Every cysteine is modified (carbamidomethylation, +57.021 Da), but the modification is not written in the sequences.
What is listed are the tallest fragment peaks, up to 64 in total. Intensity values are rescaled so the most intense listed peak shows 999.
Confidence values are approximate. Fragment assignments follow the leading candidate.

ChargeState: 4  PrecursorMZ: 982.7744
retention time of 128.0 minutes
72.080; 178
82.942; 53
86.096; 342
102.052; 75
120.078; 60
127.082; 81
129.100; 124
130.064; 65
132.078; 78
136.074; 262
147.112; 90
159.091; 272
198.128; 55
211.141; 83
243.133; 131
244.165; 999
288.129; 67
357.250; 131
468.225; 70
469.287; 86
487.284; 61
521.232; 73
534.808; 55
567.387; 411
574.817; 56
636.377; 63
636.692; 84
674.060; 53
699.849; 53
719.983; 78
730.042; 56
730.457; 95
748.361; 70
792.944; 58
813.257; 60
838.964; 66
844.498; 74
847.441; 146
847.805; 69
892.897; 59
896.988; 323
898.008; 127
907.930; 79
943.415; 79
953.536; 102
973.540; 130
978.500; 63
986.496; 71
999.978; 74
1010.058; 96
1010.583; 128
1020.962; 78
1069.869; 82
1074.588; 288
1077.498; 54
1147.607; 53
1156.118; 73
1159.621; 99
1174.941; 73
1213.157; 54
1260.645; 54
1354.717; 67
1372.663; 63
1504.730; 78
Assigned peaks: {"147.112": "y1", "244.165": "y2", "357.250": "y3", "567.387": "y5", "730.457": "y6", "844.498": "y7", "973.540": "y8", "1159.621": "y9", "1260.645": "y10", "1504.730": "y12", "534.808": "b9^2", "847.441": "b15^2", "896.988": "b16^2", "953.536": "b17^2", "1010.058": "b18^2", "1074.588": "b19^2", "1156.118": "b20^2", "1372.663": "y11-NH3", "574.817": "b10-NH3^2", "1147.607": "b20-NH3^2", "978.500": "p-NH3^4", "243.133": "internal LE", "72.080": "imm V", "86.096": "imm L/I", "136.074": "imm Y", "159.091": "imm W"}
Candidate peptides:
  VPVLVHHDK(carb)PLAESQVILEYIDETWENYPILPK	70%
  (carb)-VPVLVHHDKPLAESQVILEYIDETWENYPILPK	10%
  something unlisted	20%
Localization is not certain.

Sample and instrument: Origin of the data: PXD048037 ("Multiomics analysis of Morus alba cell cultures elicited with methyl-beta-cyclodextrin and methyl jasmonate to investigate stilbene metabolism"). Derived from Morus alba. Recorded for this sample: material: suspension culture cells; extract: total protein, phenol extraction, tryptic digest. Protease: trypsin. Run on 6550 iFunnel Q-TOF LC/MS, fragmented with CID.